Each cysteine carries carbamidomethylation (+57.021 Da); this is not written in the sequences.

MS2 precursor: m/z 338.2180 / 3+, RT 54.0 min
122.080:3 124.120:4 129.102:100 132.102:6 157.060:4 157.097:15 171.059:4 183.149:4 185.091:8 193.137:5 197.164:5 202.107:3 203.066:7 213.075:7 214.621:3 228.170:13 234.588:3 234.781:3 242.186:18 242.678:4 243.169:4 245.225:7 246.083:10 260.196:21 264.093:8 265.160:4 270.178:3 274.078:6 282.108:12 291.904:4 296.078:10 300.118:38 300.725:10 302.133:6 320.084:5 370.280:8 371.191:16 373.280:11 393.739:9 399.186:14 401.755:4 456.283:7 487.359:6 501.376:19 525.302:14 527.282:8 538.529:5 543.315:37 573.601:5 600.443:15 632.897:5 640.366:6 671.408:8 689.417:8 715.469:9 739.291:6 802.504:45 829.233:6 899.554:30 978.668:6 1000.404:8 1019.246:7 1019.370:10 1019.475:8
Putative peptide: LPSDVKLKL (confidence 99%)
Modified residues: none
Molecular formula: C47H85N11O13
Theoretical neutral mass: 1011.6328 Da
Precursor mass error: -0.7 ppm
Share of listed intensity explained: 43%
Bond coverage: 8 of 8
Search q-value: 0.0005
Protein match: Helicase MOV-10 (MOV10, Q9HCE1)
Order not fixed by the main ion series: none
Fragment annotation:
* 132.102 = y1
* 260.196 = y2
* 373.280 = y3
* 501.376 = y4
* 600.443 = y5
* 300.725 = y5++
* 715.469 = y6
* 802.504 = y7
* 401.755 = y7++
* 899.554 = y8
* 640.366 = b6
* 242.186 = y2-H2O
* 243.169 = y2-NH3
* 242.678 = y4-NH3++
* 183.149 = a2
* 270.178 = a3
* 282.108 = int PSD-H2O
* 300.118 = int PSD
* 302.133 = int SDV
* 370.280 = int KLK
* 399.186 = int PSDV
* 456.283 = int DVKL
* 527.282 = int PSDVK

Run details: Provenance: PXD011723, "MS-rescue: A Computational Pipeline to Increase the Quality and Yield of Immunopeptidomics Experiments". Sampled organism(s): Homo sapiens. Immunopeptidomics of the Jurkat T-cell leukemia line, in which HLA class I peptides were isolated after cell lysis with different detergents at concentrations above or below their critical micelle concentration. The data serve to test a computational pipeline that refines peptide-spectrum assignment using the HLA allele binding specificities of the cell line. Keep in mind that nobody digested this sample with a protease before measuring it. Acquisition instrument: Orbitrap Fusion Lumos.